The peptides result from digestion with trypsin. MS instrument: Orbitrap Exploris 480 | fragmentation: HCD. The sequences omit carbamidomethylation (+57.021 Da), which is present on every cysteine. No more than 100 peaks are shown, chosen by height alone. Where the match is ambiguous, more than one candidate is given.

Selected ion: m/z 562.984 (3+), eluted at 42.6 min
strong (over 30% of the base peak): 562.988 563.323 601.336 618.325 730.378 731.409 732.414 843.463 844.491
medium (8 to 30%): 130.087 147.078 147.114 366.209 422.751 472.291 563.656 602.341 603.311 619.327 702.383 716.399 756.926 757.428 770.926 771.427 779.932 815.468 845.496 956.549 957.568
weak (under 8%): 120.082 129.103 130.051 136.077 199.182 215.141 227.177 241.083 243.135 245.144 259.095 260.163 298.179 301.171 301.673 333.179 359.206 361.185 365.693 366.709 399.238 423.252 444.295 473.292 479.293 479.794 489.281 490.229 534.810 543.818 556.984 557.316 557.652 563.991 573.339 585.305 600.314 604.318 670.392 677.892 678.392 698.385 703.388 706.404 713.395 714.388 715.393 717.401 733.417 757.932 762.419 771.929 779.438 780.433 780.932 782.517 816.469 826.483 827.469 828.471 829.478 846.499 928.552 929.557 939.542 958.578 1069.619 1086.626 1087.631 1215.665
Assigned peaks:
* 730.38 = b6
* 731.41 = y6
* 844.49 = y7
* 843.46 = b7
* 601.34 = b5
* 563.32 = prec^3 13C
* 562.99 = prec^3
* 618.33 = y5
* 732.41 = y6 13C
* 845.50 = y7 13C
* 472.29 = b4
* 563.66 = prec^3 13C2
* 956.55 = b8
* 702.38 = a6
* 771.43 = b13^2 13C
* 422.75 = y7^2
* 815.47 = a7
* 757.43 = y13-18^2 13C
* 770.93 = b13^2
* 619.33 = y5 13C
* 602.34 = b5 13C
* 130.09 = y1-17
* 366.21 = y6^2
* 147.11 = y1
* 756.93 = y13-18^2
* 479.29 = y8^2
* 199.18 = int(LL-28)
* 359.21 = b3
* 489.28 = y4
* 129.10 = y1-18
* 714.39 = y6-17
* 600.31 = y5-18
* 733.42 = y6 13C2
* 423.25 = y7^2 13C
* 365.69 = b6^2
* 557.32 = prec-17^3
* 928.55 = a8
* 473.29 = b4 13C
* 771.93 = b13^2 13C2
* 713.40 = y6-18
* 846.50 = y7 13C2
* 827.47 = y7-17
* 1086.63 = y9
* 816.47 = a7 13C
* 703.39 = a6 13C
* 241.08 = int(EE-18)
* 757.93 = y13-18^2 13C2
* 444.30 = a4
* 573.34 = a5
* 479.79 = y8^2 13C
* 563.99 = prec^3 13C3
* 556.98 = prec-18^3
* 1087.63 = y9 13C
* 826.48 = y7-18
* 301.17 = b5^2
* 366.71 = y6^2 13C
* 677.89 = b11^2
* 929.56 = a8 13C
* 245.14 = y4^2
* 543.82 = y9^2
* 243.14 = int(LE)
* 227.18 = int(LL)
* 534.81 = y9-18^2
* 259.10 = int(EE)
* 715.39 = y6-17 13C
* 706.40 = b12^2
* 678.39 = b11^2 13C
* 828.47 = y7-17 13C
* 333.18 = y3
* 301.67 = b5^2 13C
* 557.65 = prec-17^3 13C
* 399.24 = int(IER)
* 762.42 = b13-17^2
* 829.48 = y7-17 13C2
* 1215.67 = y10
* 215.14 = int(TL)
Proposed sequence: RTTLEELLIERGEK, 0.99
Modified residues: none
Formula: C72H127N21O25
Backbone bonds with an ion: 11 of 13
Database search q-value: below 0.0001
Precursor neutral mass: 1685.930 Da
Residues whose order the peaks leave open: R1-T3